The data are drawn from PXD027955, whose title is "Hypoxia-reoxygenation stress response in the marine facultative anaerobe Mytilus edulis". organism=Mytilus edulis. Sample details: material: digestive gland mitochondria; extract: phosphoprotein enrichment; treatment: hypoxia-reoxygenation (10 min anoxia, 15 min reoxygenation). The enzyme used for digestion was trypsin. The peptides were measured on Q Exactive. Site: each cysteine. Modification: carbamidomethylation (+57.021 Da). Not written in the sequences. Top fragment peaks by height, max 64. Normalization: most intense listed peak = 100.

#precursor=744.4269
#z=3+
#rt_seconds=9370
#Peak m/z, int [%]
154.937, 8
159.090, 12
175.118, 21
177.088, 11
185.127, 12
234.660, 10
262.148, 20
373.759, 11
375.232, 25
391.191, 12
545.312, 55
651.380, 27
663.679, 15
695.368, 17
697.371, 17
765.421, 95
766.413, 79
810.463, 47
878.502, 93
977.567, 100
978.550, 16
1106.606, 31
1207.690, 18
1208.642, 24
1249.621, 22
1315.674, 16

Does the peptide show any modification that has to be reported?
No, there is none to report.

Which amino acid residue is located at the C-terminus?
Residue: arginine (R).

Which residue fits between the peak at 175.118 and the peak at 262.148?
The spacing comes out at 87.030. That corresponds to serine (S), residue mass 87.032.

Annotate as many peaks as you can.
{"175.12": "y1 +R", "262.15": "y2 +S", "375.23": "y3 +I", "651.38": "y5 +YL", "765.42": "y6 +N", "878.50": "y7 +L", "977.57": "y8 +V", "1106.61": "y9 +E", "185.13": "b2 +LA", "697.37": "b8", "810.46": "b9 +I", "391.19": "LNY internal"}

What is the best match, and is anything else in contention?
#1 LAGPTSVAILTTEVLNYLISR | 0.99

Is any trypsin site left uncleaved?
No missed cleavages.

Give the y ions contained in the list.
y1, y2, y3, y5, y6, y7, y8 and y9.

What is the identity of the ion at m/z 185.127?
At m/z 185.127 the ion is b2, which denotes the first 2 residues (LA), charge 1+.

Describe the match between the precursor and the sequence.
The expected m/z is 744.4264, making the error +0.7 ppm.